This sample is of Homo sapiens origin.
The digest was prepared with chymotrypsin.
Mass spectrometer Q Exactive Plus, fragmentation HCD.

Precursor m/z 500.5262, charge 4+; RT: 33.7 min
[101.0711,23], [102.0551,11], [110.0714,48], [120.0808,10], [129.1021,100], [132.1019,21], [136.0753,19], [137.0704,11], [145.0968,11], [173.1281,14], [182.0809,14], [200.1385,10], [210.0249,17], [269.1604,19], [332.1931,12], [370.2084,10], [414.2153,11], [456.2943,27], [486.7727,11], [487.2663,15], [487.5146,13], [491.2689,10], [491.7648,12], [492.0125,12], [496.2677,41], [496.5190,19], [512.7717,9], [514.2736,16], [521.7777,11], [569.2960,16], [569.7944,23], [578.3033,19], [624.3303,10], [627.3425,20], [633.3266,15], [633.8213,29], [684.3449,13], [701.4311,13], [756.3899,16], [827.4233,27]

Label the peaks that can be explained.
110.0714: imm H; 496.2677: prec-NH3++++; 633.8213: y11-NH3++; 827.4233: y7+; 569.7944: y10-NH3++; 101.0711: imm Q; 132.1019: y1+; 627.3425: y5+; 578.3033: y10++; 269.1604: y2+; 496.5190: prec-NH3++++ iso1; 569.2960: y10-H2O++; 756.3899: y6+; 514.2736: y9++; 633.3266: y11-H2O++; 684.3449: y12-NH3++; 521.7777: b10-NH3++; 486.7727: b9++; 414.2153: y7++; 102.0551: imm E; 370.2084: y3+; 200.1385: b2+; 624.3303: y17+++

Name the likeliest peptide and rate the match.
KAKLSSTQQSLAEKETHL
Probability correct: 99%

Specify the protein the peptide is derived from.
ELKS/Rab6-interacting/CAST family member 1 (ERC1, Q8IUD2), residues 892 to 909.

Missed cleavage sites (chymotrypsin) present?
Number missed: 2, directly after L4 and L11.

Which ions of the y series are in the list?
y1, y2, y3, y5, y6, y7, y9, y10 and y17.

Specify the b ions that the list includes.
b2 and b9.